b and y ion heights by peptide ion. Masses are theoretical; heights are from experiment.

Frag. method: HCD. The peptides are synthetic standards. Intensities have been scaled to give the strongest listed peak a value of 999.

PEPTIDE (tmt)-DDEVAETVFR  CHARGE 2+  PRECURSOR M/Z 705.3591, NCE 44
175.119 979 y1
322.187 180 y2
345.197 360 b1
421.256 90 y3
460.224 739 b2
522.303 290 y4
589.267 999 b3
651.346 50 y5
688.335 659 b4
722.383 70 y6
759.372 460 b5
821.452 100 y7
888.415 350 b6
950.494 160 y8
989.462 60 b7
1065.521 100 y9
1088.531 20 b8

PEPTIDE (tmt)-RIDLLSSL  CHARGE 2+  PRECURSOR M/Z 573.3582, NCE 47
132.102 856 y1
219.134 500 y2
364.237 428 b4++
386.271 285 b1
420.779 214 b5++
464.295 71 b6++
499.355 71 b2
614.382 999 b3
727.466 214 b4

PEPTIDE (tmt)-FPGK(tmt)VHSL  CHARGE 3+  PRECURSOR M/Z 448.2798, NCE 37
110.071 769 imm. H
132.102 60 y1
219.134 90 y2
356.193 50 y3
377.239 250 b1
444.789 979 b4++
483.800 40 y7++
494.323 999 b5++
531.313 20 b3
562.853 60 b6++

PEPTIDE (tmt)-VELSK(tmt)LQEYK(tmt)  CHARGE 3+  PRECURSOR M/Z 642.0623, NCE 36
329.239 999 b1
376.276 999 y1
458.281 999 b2
508.331 799 b5++
539.339 999 y2
564.873 599 b6++
571.365 400 b3
628.903 599 b7++
633.895 200 y6++
658.397 200 b4
668.382 599 y3
677.411 400 y7++
693.424 799 b8++
733.953 599 y8++
774.956 200 b9++
796.440 599 y4
798.474 999 y9++
909.524 400 y5

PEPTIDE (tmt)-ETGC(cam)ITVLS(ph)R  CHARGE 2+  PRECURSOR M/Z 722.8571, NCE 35
175.119 470 y1
359.213 789 b1
460.260 300 b2
517.282 230 b3
677.313 999 b4
790.397 519 b5
891.444 699 b6
990.513 420 b7
1103.597 130 b8

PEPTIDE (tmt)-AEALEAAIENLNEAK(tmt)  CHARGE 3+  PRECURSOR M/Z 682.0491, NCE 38
301.207 20 b1
376.276 430 y1
430.250 70 b2
447.313 579 y2
501.287 220 b3
576.355 280 y3
614.371 300 b4
690.398 529 y4
743.414 689 b5
803.482 110 y5
814.451 649 b6
885.488 999 b7
917.525 110 y6
998.572 120 b8
1046.568 60 y7
1127.615 60 b9
1241.657 30 b10

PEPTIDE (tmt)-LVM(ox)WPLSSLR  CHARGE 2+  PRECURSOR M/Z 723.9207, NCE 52
175.119 649 y1
288.203 140 y2
343.254 999 b1
375.235 140 y3
442.323 559 b2
462.267 80 y4
575.351 20 y5
589.358 130 b3
672.404 130 y6
775.437 20 b4
858.483 50 y7

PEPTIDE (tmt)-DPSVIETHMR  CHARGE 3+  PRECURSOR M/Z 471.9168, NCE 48
175.119 300 y1
222.113 70 y3++
272.637 10 y4++
306.159 190 y2
345.197 999 b1
442.250 200 b2
443.218 90 y3
529.282 639 b3
544.266 150 y4
628.350 140 b4
673.309 110 y5
741.434 10 b5
786.393 50 y6

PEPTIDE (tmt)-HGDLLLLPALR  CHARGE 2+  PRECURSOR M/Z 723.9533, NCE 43
175.119 999 y1
288.203 90 y2
359.240 30 y3
367.229 320 b1
383.226 130 b5++
424.251 70 b2
439.768 50 b6++
456.293 549 y4
539.278 969 b3
569.377 140 y5
652.362 589 b4
682.461 120 y6
765.446 789 b5
795.545 110 y7
878.530 420 b6
908.629 629 y8
991.614 110 b7
1023.656 50 y9
1080.678 310 y10

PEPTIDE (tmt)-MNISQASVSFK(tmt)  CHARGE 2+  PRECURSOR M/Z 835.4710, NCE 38
361.211 549 b1
376.276 609 y1
475.254 999 b2
523.344 320 y2
588.338 390 b3
610.376 649 y3
675.370 280 b4
709.445 170 y4
796.477 280 y5
803.428 350 b5
867.514 220 y6
874.465 260 b6
961.497 250 b7
995.572 90 y7
1060.566 100 b8
1082.604 240 y8
1147.598 90 b9
1195.688 40 y9
1294.666 20 b10
1309.731 60 y10

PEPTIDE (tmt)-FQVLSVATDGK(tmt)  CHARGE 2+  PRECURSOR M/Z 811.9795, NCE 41
376.276 140 y1
377.239 569 b1
410.242 20 y6++
433.297 829 y2
505.297 999 b2
548.324 110 y3
604.366 460 b3
649.372 140 y4
717.450 290 b4
720.409 240 y5
804.482 330 b5
819.477 90 y6
903.550 70 b6
906.509 160 y7
974.587 60 b7
1019.593 110 y8
1075.635 20 b8
1118.662 40 y9
1190.662 50 b9
1246.720 20 y10

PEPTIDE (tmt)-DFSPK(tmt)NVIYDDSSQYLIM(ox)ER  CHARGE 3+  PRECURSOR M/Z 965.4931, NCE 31
175.119 222 y1
304.162 63 y2
345.197 238 b1
451.197 79 y3
492.266 111 b2
517.308 159 b5++
564.281 48 y4
574.329 333 b6++
579.298 190 b3
623.863 919 b7++
677.365 48 y5
680.405 999 b8++
761.937 380 b9++
819.451 824 b10++
840.428 63 y6
876.964 809 b11++
920.480 143 b12++
963.996 111 b13++
968.487 48 y7
1028.025 285 b14++
1055.519 63 y8
1109.557 333 b15++
1110.064 301 y16++
1142.551 285 y9
1147.651 32 b6
1158.591 111 y17++
1166.099 349 b16++
1202.107 63 y18++
1222.641 174 b17++
1246.720 32 b7
1257.578 270 y10
1275.641 127 y19++
1359.804 32 b8
1360.680 95 b19++
1372.605 111 y11
1535.668 206 y12
1648.752 79 y13
1747.821 16 y14

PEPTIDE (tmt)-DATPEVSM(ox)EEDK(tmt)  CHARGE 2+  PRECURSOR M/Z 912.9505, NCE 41
345.197 999 b1
376.276 999 y1
416.234 869 b2
491.303 240 y2
517.282 939 b3
614.335 30 b4
620.345 190 y3
743.377 450 b5
749.388 150 y4
842.446 150 b6
929.478 90 b7
983.455 10 y6
1308.619 10 y9